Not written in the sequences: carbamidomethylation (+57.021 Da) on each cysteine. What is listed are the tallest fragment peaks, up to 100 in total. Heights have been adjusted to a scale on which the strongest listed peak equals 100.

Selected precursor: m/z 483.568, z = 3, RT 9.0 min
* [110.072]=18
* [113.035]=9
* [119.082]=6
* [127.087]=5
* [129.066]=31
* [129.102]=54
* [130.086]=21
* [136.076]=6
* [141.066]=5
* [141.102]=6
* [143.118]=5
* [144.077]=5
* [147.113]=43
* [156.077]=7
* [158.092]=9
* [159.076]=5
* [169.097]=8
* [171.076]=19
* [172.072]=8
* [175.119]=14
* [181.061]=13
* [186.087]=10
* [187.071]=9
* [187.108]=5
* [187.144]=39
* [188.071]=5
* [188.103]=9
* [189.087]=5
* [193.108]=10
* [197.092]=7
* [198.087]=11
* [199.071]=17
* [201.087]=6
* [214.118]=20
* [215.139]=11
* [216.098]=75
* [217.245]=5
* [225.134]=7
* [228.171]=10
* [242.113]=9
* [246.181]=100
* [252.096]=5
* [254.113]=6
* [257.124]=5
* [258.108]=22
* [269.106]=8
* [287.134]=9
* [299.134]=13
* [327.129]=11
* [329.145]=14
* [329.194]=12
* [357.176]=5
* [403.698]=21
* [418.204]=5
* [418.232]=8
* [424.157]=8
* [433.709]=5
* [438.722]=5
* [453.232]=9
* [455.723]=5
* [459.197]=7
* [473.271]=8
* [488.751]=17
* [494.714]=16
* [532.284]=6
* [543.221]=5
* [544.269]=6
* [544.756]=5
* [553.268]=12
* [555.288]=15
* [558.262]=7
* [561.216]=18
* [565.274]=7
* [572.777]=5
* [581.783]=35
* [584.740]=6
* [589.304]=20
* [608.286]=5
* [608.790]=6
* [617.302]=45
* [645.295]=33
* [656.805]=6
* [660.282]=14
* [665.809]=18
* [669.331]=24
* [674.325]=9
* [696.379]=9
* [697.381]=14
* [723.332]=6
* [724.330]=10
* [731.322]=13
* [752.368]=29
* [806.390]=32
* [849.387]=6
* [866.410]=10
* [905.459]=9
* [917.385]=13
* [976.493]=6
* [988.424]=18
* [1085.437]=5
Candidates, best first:
1. TNAGEAVHNHGDVK: secure, 99%
Modified residues: none
Chemical formula: C59H93N21O22
Monoisotopic mass: 1447.6804 Da
Share of listed intensity explained: 56%
Cleavages seen: 12 of 13
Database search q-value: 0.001
Organism: Phaffia rhodozyma
Neutral mass: 1447.682 Da
Order not shown by the fragments: G11-D12
Explained peaks:
| m/z | ion |
|---|---|
| 110.072 | immonium H |
| 129.066 | internal AG |
| 129.102 | y1-H2O |
| 130.086 | y1-NH3 |
| 147.113 | y1 |
| 158.092 | internal NA-CO |
| 159.076 | internal GE-CO |
| 186.087 | internal NA |
| 187.071 | internal GE |
| 188.103 | a2 |
| 198.087 | b2-H2O |
| 199.071 | b2-NH3 |
| 201.087 | internal EA |
| 216.098 | b2 |
| 228.171 | y2-H2O |
| 246.181 | y2 |
| 258.108 | internal AGE |
| 287.134 | b3 |
| 327.129 | b4-NH3 |
| 329.145 | internal AGEA |
| 357.176 | internal GEAV |
| 403.698 | y7++ |
| 418.232 | y4 |
| 424.157 | internal NHGD |
| 453.232 | y8++ |
| 488.751 | y9++ |
| 544.269 | y10-H2O++ |
| 553.268 | y10++ |
| 555.288 | y5 |
| 572.777 | y11-H2O++ |
| 581.783 | y11++ |
| 608.790 | y12-NH3++ |
| 617.302 | y12++ |
| 665.809 | y13-NH3++ |
| 669.331 | y6 |
| 674.325 | y13++ |
| 806.390 | y7 |
| 905.459 | y8 |
| 976.493 | y9 |

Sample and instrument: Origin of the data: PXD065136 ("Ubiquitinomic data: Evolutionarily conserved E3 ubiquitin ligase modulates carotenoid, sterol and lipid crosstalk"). The sample material stems from Phaffia rhodozyma. Experimental condition: strain: CBS 6938; genotype: wild type; material: cells; time: 12 h culture; extract: K-ε-GG ubiquitin remnant peptide enrichment. The digesting enzyme was trypsin. Mass spectrometer Q Exactive HF-X, fragmentation HCD.